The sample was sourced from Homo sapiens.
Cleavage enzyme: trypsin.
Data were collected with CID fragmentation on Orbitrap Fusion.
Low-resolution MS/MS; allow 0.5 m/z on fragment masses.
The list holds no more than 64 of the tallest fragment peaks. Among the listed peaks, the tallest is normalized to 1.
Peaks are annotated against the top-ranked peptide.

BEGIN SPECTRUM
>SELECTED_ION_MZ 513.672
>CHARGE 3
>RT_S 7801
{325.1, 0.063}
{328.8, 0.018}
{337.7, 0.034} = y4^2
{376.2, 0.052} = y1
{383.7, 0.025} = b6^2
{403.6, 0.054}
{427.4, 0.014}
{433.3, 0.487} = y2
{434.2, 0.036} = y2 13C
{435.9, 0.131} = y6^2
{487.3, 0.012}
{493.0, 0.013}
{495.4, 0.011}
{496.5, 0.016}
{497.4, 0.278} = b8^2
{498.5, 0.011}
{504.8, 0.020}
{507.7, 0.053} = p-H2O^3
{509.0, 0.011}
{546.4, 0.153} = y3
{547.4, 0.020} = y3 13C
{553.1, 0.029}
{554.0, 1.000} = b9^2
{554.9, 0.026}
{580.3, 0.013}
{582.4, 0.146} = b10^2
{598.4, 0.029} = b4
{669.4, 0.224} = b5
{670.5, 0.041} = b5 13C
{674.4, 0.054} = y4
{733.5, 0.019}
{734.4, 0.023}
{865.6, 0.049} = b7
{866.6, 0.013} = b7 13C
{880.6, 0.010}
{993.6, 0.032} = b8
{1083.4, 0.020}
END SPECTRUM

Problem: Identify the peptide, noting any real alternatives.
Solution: (tmt)-GVVLAPVQLGK(tmt) 99%

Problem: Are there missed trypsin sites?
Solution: Zero.

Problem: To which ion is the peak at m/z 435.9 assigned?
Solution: m/z 435.9 is identified as y6^2, representing the last 6 residues (PVQLGK), charge 2+.

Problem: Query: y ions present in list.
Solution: y1, y2, y3, y4 and y6.

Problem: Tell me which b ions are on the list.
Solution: b4, b5, b6, b7, b8, b9 and b10.